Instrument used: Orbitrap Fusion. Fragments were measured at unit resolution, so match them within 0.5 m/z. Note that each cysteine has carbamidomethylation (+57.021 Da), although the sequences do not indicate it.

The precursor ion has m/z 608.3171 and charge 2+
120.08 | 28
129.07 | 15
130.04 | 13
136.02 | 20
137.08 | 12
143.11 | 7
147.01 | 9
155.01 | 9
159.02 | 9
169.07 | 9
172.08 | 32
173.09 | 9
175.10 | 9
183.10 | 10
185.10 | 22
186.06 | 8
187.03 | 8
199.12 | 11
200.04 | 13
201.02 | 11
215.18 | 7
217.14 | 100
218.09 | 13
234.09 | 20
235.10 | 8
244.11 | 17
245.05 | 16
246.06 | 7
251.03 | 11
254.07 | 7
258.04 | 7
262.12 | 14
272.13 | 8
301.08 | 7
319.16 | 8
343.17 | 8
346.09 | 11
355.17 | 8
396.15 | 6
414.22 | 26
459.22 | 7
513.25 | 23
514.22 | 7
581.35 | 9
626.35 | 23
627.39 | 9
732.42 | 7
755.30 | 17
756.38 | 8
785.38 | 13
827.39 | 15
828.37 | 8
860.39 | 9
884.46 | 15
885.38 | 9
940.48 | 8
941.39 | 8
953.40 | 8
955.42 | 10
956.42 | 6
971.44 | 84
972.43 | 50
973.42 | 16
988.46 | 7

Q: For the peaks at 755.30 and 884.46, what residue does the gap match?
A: The gap comes to 129.16. The residue that fits is glutamate (E), residue mass 129.04.

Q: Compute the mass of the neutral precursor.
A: The calculation (m/z − 1.00728) × 2 returns 1214.620 Da.

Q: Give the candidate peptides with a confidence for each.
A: MISEELVAASR(+10.01), probability 99%

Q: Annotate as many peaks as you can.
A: 185.10: y1; 272.13: y2; 343.17: y3; 414.22: y4; 513.25: y5; 626.35: y6; 755.30: y7; 884.46: y8; 971.44: y9; 245.05: b2; 254.07: y2-H2O; 396.15: y4-H2O; 953.40: y9-H2O; 217.14: a2; 514.22: y5 M+1; 627.39: y6 M+1; 756.38: y7 M+1; 885.38: y8 M+1; 972.43: y9 M+1